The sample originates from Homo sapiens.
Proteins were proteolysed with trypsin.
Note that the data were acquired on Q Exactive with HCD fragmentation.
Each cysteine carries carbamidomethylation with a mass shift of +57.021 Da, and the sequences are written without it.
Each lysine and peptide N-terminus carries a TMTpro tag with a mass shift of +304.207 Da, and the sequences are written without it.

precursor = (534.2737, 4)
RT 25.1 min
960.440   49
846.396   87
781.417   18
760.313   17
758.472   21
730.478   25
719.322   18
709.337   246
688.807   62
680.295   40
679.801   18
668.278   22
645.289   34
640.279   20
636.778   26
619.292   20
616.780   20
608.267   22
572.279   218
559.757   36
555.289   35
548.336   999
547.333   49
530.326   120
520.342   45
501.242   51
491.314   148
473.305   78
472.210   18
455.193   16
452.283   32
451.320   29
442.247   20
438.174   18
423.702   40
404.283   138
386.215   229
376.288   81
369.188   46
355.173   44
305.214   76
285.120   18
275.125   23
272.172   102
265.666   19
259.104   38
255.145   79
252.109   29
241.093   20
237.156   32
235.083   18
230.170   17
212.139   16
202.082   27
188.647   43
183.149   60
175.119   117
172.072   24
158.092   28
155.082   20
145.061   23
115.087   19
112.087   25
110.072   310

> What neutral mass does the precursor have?
That works out to 2133.066 Da: (m/z − 1.00728) × 4.

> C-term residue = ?
That is arginine (R).

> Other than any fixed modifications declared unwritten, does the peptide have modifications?
No, nothing to report.

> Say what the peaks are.
175.119 = y1, 272.172 = y2, 386.215 = y3, 501.242 = y4, 572.279 = y5, 709.337 = y6, 355.173 = y6++, 846.396 = y7, 423.702 = y7++, 960.440 = y8, 559.757 = y10++, 616.780 = y11++, 645.289 = y12++, 688.807 = y13++, 404.283 = b1, 491.314 = b2, 548.336 = b3, 758.472 = b5, 158.092 = y1-NH3, 255.145 = y2-NH3, 369.188 = y3-NH3, 472.210 = y8-NH3++, 608.267 = y11-NH3++, 636.778 = y12-NH3++, 679.801 = y13-H2O++, 680.295 = y13-NH3++, 473.305 = b2-H2O, 530.326 = b3-H2O, 376.288 = a1, 520.342 = a3, 730.478 = a5, 145.061 = internal SG, 155.082 = internal GP, 172.072 = internal GN, 202.082 = internal NS, 241.093 = internal SGN-H2O, 252.109 = internal NH, 259.104 = internal SGN, 275.125 = internal HH, 438.174 = internal HADN, 110.072 = Imm-H, 112.087 = Imm-R-NH3, 305.214 = intact tag

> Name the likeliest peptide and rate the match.
VSGPLSGNSANHHADNPR [99%]

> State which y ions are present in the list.
y1, y2, y3, y4, y5, y6, y7, y8, y10, y11, y12 and y13.

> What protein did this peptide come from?
Nipped-B-like protein (NIPBL, Q6KC79), residues 223 to 240.

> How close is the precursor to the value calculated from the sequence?
By calculation the m/z is 534.2732, which means an error of +1.0 ppm.

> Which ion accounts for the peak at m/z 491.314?
The identity of the m/z 491.314 peak is b2: the first 2 residues (VS), charge 1+.